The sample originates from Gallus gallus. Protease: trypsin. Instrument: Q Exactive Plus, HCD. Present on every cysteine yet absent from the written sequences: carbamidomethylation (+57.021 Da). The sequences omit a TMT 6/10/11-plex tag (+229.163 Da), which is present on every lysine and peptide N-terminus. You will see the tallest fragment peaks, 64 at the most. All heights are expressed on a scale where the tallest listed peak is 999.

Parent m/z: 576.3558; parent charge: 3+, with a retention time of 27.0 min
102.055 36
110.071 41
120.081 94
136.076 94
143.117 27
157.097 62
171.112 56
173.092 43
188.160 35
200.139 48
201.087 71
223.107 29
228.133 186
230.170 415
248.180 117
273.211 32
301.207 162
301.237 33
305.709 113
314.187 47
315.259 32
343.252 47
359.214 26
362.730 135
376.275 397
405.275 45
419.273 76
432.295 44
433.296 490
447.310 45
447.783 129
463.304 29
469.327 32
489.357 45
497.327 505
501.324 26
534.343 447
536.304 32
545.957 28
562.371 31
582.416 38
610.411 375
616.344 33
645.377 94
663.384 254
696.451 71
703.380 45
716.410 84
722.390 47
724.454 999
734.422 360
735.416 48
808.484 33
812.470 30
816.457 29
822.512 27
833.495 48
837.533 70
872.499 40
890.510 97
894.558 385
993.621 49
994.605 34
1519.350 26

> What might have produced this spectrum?
1. APVINIGVAETGK (99%)

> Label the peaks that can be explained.
- 376.275: y(1)
- 433.296: y(2)
- 534.343: y(3)
- 663.384: y(4)
- 734.422: y(5)
- 833.495: y(6)
- 890.510: y(7)
- 301.207: b(1)
- 497.327: b(3)
- 610.411: b(4)
- 724.454: b(5)
- 837.533: b(6)
- 894.558: b(7)
- 993.621: b(8)
- 645.377: y(4)-H2O
- 716.410: y(5)-H2O
- 816.457: y(6)-NH3
- 872.499: y(7)-H2O
- 273.211: a(1)
- 582.416: a(4)
- 143.117: internal-IG-CO
- 157.097: internal-GV
- 171.112: internal-IG
- 173.092: internal-AE-CO
- 200.139: internal-IN-CO
- 201.087: internal-AE
- 228.133: internal-IN
- 102.055: imm E
- 230.170: cleaved tag

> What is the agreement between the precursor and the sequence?
The error is +3.5 ppm, given a calculated m/z of 576.3538.

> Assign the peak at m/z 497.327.
Ion b(3) is the peak at m/z 497.327: the first 3 residues (APV), charge 1+.

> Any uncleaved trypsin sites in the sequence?
No, none.